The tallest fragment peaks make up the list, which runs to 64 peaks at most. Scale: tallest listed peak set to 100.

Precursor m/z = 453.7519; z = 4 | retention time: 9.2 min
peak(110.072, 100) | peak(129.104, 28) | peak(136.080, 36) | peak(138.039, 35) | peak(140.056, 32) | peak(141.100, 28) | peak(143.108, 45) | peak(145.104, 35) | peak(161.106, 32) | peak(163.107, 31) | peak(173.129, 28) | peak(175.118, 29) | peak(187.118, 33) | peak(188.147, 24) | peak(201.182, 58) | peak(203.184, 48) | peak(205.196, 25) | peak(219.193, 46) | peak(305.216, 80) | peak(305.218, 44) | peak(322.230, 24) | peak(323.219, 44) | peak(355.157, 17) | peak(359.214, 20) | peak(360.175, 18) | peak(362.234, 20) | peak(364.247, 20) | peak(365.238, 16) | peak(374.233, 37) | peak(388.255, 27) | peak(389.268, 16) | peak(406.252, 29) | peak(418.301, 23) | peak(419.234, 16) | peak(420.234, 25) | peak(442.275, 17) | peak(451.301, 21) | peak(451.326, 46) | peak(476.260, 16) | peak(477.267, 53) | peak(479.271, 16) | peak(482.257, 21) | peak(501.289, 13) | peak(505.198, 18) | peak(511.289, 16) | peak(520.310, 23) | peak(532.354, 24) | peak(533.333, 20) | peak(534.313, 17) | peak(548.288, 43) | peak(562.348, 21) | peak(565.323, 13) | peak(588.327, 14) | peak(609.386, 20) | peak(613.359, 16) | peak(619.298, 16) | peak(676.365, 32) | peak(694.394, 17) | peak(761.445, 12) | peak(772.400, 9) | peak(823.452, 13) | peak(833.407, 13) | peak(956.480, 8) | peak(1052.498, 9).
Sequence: [+304.2054]-DGAQLTVEDQK[+304.2054]
Probability correct: 98%
Modified residues: an iTRAQ 8-plex tag on the N-terminus and an iTRAQ 8-plex tag on K11 | Calculated mass: 1810.9886 Da | Matched intensity: 21% | Backbone bonds with an ion: 7 of 10 | Neutral mass: 1810.978 Da | Residues whose order the peaks leave open: L5-V7, D9-Q10
Labelled peaks: 451.326 (y1), 694.394 (y3), 823.452 (y4), 420.234 (b1), 477.267 (b2), 548.288 (b3), 676.365 (b4), 562.348 (y2-NH3), 772.400 (b5-NH3), 520.310 (a3), 305.216 (tag ion)

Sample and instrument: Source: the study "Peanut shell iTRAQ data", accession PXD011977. Derived from Arachis hypogaea. Conditions of this sample: run type: fraction series; material: shell; extract: high-pH reversed-phase peptide fraction; itraq channels: mixed treatment conditions. The digest was prepared with trypsin. The spectra were recorded on TripleTOF 5600.